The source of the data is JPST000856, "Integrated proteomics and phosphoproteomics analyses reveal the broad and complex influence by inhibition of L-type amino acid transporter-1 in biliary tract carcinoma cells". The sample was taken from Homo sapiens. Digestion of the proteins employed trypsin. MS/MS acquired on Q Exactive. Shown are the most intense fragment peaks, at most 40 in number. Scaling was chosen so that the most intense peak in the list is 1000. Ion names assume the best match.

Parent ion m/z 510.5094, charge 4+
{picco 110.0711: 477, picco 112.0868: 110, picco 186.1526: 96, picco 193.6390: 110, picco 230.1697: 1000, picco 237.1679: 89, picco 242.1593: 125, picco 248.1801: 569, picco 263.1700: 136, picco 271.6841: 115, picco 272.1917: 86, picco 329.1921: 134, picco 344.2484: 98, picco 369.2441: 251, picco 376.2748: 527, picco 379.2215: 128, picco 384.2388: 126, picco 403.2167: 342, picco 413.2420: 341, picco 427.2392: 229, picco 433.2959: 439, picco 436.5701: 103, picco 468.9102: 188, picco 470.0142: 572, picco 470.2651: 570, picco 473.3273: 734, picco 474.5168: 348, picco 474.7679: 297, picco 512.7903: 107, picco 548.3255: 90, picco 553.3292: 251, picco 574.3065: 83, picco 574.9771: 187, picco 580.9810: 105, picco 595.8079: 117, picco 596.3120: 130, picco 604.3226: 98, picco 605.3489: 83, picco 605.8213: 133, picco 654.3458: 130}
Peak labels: 376.2748 is y1+, 473.3273 is y2+, 237.1679 is y2++, 193.6390 is b1++, 427.2392 is b6++, 553.3292 is b3-NH3+, 112.0868 is R-NH3 immonium, 230.1697 is tag ion
Ranking:
#1 (tmt)-RPSPGEM(ox)RDQS(ph)PK(tmt)	90%
Formula: C76[13C]8H142N23[15N]2O29PS
Mass error: +0.6 ppm
Intensity explained: 31%
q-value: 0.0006
From protein: Phostensin (PPP1R18, Q6NYC8)
Protein positions: 123-135
Organism: Homo sapiens